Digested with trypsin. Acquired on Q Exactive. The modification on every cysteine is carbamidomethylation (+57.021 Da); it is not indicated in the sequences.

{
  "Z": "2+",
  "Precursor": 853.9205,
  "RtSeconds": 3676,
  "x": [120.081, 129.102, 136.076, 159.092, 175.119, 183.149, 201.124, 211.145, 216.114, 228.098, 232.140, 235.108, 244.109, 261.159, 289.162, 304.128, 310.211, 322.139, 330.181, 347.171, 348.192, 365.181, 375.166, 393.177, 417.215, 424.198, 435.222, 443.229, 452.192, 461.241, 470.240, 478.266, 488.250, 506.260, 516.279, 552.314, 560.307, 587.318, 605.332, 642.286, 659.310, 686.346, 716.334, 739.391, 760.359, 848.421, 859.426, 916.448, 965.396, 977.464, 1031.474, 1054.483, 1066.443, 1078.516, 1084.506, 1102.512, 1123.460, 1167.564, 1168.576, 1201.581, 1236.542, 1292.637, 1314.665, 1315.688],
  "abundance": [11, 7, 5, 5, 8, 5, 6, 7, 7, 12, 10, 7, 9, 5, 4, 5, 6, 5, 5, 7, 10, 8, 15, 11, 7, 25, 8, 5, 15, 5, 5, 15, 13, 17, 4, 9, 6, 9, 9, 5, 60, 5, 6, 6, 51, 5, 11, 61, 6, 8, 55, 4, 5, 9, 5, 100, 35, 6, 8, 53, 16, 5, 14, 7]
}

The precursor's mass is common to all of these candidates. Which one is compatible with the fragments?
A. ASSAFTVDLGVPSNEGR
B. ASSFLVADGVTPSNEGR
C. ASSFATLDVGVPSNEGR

ASSFLVADGVTPSNEGR, choice B. b and y ions matched: 3 for A, 14 for B and 5 for C.

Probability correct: 99%
Fragment annotation: 1102.512 y11, 916.448 y9, 659.310 y6, 1031.474 y10, 1201.581 y12, 760.359 y7, 506.260 b5, 375.166 b4-H2O, 478.266 a5, 1314.665 y13, 488.250 b5-H2O, 228.098 b3-H2O, 393.177 b4, 859.426 y8, 120.081 Imm-F, 348.192 internal SFL, 232.140 y2, 587.318 b6-H2O, 605.332 b6, 175.119 y1, 435.222 internal SSFL, 365.181 a4, 235.108 internal SF, 201.124 internal VT, 261.159 internal FL, 848.421 b9, 330.181 internal SFL-H2O, 1084.506 y11-H2O, 322.139 internal SSF, 642.286 y6-NH3, 304.128 internal SSF-H2O